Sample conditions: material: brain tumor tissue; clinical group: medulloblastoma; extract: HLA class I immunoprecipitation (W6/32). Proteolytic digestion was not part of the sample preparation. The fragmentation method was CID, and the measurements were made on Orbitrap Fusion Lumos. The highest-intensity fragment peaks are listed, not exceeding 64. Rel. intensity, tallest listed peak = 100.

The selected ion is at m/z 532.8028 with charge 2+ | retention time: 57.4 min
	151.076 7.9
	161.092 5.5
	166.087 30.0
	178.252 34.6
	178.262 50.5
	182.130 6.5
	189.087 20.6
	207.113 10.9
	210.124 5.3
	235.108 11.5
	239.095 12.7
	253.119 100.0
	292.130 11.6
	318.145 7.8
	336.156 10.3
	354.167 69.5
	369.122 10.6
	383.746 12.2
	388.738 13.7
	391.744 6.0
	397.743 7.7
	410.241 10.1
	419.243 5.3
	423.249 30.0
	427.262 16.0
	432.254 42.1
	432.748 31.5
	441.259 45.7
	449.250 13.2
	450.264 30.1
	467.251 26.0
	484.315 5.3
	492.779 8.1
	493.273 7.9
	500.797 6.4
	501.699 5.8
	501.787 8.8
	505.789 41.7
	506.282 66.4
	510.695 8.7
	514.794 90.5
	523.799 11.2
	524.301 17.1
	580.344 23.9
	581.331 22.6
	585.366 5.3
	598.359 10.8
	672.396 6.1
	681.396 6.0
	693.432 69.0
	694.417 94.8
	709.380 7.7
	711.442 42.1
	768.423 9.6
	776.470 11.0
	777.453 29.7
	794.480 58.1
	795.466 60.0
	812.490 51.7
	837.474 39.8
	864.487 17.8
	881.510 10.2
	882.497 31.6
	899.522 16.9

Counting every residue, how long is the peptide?
Residues: 9.

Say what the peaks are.
internal TS-CO (161.092), y1 (166.087), internal TS (189.087), b2-H2O (210.124), y2-H2O (235.108), y2 (253.119), y3-H2O (336.156), y3 (354.167), b7-H2O++ (397.743), y7++ (419.243), b8-H2O++ (441.259), b8++ (450.264), y4 (467.251), internal KELL (484.315), precursor-H2O++ (523.799), b5-NH3 (581.331), b5 (598.359), b6-H2O (693.432), b6-NH3 (694.417), y6 (709.380), b6 (711.442), b7-H2O (794.480), b7-NH3 (795.466), b7 (812.490), y7 (837.474), b8-H2O (881.510), b8-NH3 (882.497), b8 (899.522)

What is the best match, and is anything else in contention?
QVKELLTSF - 99%

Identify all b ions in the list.
b5, b6, b7 and b8.

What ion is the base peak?
m/z 253.119 is y2: the last 2 residues (SF), charge 1+.

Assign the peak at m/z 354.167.
m/z 354.167 = y3; the last 3 residues (TSF), charge 1+.

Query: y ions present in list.
y1, y2, y3, y4, y6 and y7.